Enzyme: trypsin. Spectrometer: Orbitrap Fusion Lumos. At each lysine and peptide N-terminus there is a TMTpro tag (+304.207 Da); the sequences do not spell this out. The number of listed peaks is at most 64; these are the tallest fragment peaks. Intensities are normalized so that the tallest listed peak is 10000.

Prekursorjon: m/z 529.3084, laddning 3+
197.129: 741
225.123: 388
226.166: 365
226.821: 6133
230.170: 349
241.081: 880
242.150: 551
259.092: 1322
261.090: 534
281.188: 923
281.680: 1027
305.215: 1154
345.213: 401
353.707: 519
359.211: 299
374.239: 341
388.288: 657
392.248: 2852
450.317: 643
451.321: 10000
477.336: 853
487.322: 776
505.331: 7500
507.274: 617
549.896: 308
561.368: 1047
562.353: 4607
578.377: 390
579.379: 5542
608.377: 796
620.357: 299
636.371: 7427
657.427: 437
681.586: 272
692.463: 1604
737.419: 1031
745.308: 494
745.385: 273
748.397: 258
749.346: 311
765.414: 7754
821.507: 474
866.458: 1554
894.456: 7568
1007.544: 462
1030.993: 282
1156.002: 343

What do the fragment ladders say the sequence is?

The precursor is at m/z 529.3084, its charge is 3+, and its neutral mass is 1584.903 Da.

Here is the y series, read from the C-terminus and starting from water plus a proton (19.018):
y1 451.321: +432.303 = K(+304.21)
y2 579.379: +128.058 = Q
y3 692.463: +113.084 = L/I
y4 821.507: +129.044 = E
From: last y ion; to: whole peptide (MH+); difference: 764.40 = a gap of unknown composition

The b ions, taken from the N-terminus, build up from a proton (1.007):
b1 392.248: +391.241 = S with the terminal +304.21
b2 505.331: +113.083 = L/I
b3 636.371: +131.040 = M
b4 765.414: +129.043 = E
b5 894.456: +129.042 = E
b6 1007.544: +113.088 = L/I
Gap from the last b ion to MH+ - H2O: 560.36 = possibly K(+304.21) + Q (order not shown)

The peptide matched here is SLMEELQK; its mass is calculated as 1584.904 Da. The ladders do not distinguish L from I.

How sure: firm
Annotated peaks: {"y1(2+)": 226.166, "internal-EE-H2O": 241.081, "internal-LQ": 242.150, "internal-EE": 259.092, "internal-ME": 261.090, "y2-NH3(2+)": 281.680, "cleaved tag": 305.215, "b1": 392.248, "y1": 451.321, "a2": 477.336, "b2-H2O": 487.322, "b2": 505.331, "y2-H2O": 561.368, "y2-NH3": 562.353, "y2": 579.379, "a3": 608.377, "b3": 636.371, "y3": 692.463, "a4": 737.419, "b4": 765.414, "y4": 821.507, "a5": 866.458, "b5": 894.456, "b6": 1007.544}